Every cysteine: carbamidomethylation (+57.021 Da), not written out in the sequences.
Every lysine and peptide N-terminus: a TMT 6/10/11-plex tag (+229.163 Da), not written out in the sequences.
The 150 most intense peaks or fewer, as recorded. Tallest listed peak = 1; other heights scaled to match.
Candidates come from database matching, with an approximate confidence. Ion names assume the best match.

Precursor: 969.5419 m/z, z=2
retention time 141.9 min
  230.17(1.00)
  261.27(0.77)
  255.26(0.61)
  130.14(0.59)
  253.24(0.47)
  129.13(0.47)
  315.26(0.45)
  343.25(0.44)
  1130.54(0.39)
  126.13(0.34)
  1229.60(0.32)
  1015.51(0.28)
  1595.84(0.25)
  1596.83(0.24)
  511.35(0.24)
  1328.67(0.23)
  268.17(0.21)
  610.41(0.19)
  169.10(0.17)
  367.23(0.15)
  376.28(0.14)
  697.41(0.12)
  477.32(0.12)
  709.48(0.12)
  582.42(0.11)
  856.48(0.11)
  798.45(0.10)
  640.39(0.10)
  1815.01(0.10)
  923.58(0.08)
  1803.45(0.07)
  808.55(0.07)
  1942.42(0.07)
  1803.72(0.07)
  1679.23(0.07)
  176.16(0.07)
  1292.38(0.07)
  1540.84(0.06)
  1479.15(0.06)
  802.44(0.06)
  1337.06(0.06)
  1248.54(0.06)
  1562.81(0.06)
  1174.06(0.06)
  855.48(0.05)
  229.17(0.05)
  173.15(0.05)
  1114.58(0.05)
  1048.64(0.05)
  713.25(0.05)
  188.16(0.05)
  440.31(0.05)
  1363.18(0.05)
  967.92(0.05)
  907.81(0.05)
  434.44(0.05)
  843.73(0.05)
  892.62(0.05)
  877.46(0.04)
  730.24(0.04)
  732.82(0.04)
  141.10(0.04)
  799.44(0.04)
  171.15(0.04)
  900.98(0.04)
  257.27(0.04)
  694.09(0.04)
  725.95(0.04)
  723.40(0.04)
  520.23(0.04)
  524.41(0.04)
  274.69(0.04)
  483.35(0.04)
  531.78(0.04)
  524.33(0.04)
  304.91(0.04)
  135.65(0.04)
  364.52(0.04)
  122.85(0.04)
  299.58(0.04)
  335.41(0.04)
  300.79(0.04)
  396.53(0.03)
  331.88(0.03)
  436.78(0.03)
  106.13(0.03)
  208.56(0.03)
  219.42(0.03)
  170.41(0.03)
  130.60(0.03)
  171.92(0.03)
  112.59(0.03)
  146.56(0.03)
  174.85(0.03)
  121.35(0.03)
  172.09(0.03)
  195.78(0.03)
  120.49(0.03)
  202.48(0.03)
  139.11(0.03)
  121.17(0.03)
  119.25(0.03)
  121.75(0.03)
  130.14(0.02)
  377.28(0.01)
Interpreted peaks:
376.28  y(1) +K
477.32  y(2) +T
640.39  y(3) +Y
697.41  y(4) +G
798.45  y(5) +T
855.48  y(6) +G
1015.51  y(7) +C
1130.54  y(8) +D
1229.60  y(9) +V
1328.67  y(10) +V
1595.84  y(13) +PAV
343.25  b(1) +L
440.31  b(2) +P
511.35  b(3) +A
610.41  b(4) +V
709.48  b(5) +V
808.55  b(6) +V
923.58  b(7) +D
1562.81  b(13)
315.26  a(1)
483.35  a(3)
582.42  a(4)
268.17  internal PAV
367.23  internal PAVV
230.17  cleaved tag
126.13  reporter
129.13  reporter
130.14  reporter
130.14  reporter
377.28  y(1) iso1
1596.83  y(13) iso1
Best candidate: LPAVVVDCGTGYTK (0.99)
Mods: only the fixed ones | Molecular formula: C81[13C]8H146N18[15N]2O25S | Intensity explained: 58% | Cleavages seen: 13 of 13 | Source protein: Actin-related protein 3 (MGAL_10B075823, A0A8B6HFP1) | Residues: 5-18 | Residues whose order the peaks leave open: none

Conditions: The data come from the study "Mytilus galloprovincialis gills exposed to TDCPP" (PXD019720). This sample is of Mytilus galloprovincialis origin. Experimental condition: run type: fraction series; material: gills; mixed conditions: control, solvent control (acetone) and TDCPP 10 µg/L at 7 and 28 days; extract: high pH reversed-phase peptide fraction; fraction: fraction 6. The digesting enzyme was trypsin. These spectra were measured on LTQ Orbitrap Elite.